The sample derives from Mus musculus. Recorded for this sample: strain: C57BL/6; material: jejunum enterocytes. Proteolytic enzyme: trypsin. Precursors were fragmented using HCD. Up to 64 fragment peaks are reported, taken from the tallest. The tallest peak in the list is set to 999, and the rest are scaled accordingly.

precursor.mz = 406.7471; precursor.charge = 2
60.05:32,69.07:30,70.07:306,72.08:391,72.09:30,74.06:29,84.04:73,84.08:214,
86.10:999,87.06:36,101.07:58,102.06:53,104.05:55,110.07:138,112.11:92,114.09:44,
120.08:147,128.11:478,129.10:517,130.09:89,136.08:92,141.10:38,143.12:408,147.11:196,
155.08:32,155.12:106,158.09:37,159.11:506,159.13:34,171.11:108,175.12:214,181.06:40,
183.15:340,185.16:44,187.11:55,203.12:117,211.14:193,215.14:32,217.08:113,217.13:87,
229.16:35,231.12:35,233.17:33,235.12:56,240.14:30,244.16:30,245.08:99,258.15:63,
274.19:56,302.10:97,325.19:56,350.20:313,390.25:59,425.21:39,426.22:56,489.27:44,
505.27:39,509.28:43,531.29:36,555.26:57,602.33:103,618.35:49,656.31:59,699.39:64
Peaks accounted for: 70.07 imm. P; 72.08 imm. V; 84.04 imm. E-18; 84.08 imm. K-17; 86.10 imm. L/I; 87.06 imm. N; 102.06 imm. E; 129.10 y1-18; 130.09 y1-17; 147.11 y1; 183.15 a2; 211.14 b2; 258.15 y2-18; 325.19 int. PLN; 350.20 y6^2; 489.27 y4
Best candidate: IPLNVEK, fairly confident
Molecular formula: C37H65N9O11 | Precursor error: -0.9 ppm | Species: Mus musculus